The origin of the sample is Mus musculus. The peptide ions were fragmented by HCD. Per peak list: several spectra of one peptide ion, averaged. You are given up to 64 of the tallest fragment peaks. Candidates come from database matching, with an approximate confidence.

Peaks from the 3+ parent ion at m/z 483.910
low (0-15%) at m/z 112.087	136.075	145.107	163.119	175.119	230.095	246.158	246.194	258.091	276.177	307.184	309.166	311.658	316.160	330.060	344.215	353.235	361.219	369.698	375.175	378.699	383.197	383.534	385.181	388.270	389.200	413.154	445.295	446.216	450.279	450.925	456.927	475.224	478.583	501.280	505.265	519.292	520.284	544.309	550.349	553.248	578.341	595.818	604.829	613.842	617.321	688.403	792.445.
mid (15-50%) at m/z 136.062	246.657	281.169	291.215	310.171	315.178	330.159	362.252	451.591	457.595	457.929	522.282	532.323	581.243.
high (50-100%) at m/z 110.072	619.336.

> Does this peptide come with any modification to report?
Yes, it carries an iTRAQ 4-plex tag on the N-terminus, phosphorylation on S2, carbamidomethylation on C8 and an iTRAQ 4-plex tag on K10.

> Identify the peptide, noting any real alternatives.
{"(itraq4)-TS(ph)PALHPC(cam)AK(itraq4)": "99%"}

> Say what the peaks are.
110.07,imm(H)
619.34,y4
291.22,y1
362.25,y2
522.28,y3
310.17,y4^2
315.18,b2-H3PO4
581.24,b4
145.11,intact tag
230.10,PC(cam)-CO internal
258.09,PC(cam) internal
553.25,a4
246.16,b1
519.29,y8^2
378.70,y5^2
413.15,b2

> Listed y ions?
y1, y2, y3, y4, y5 and y8.

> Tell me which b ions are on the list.
b1, b2 and b4.

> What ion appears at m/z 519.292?
Peak m/z 519.292 -> y8^2: the last 8 residues (PALHPCAK), charge 2+.